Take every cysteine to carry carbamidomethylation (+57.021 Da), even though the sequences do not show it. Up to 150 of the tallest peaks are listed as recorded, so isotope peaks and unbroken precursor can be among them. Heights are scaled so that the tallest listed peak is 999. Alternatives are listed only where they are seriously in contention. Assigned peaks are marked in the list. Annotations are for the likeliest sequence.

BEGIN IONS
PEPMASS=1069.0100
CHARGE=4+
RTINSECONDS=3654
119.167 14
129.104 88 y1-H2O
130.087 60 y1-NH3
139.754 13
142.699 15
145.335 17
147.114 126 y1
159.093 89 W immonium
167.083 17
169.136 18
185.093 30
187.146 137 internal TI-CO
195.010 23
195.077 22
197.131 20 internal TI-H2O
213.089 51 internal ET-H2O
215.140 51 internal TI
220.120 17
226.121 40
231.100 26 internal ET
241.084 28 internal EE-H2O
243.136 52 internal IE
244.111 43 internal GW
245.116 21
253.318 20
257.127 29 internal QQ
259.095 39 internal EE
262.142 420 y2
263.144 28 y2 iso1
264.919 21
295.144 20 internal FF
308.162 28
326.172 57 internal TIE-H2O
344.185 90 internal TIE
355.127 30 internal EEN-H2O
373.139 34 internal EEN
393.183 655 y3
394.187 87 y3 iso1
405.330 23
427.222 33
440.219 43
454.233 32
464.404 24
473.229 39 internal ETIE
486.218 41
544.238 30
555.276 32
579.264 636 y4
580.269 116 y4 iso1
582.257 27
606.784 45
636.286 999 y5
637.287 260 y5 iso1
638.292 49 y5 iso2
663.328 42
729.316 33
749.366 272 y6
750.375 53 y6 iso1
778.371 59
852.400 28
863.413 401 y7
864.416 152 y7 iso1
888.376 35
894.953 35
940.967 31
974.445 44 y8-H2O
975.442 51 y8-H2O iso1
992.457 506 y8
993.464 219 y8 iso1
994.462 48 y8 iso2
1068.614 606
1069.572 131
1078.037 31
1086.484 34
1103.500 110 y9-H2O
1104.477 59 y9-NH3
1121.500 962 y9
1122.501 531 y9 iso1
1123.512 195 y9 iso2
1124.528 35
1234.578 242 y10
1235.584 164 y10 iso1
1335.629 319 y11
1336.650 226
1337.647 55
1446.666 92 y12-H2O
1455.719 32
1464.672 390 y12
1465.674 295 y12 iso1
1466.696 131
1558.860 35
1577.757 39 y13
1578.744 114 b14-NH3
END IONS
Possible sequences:
* [+43.0058]-EEVKGFFSSLKENGSQLRCVQQTIETIEENIGWMDK	0.85
* another sequence or form	0.15
PTMs: carbamylation on the N-terminus | Molecular formula: C184H290N50O63S2 | Calculated monoisotopic mass: 4272.0467 Da | Share of listed intensity explained: 81% | Backbone bonds with an ion: 13 of 35 | Source protein: Endoplasmic reticulum aminopeptidase 1 (ERAP1, Q9NZ08) | Residues: 889-924 | Protein's organism: Homo sapiens | Order not fixed by the main ion series: E1-T23

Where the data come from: Derived from Homo sapiens. Peptide fragmentation: HCD.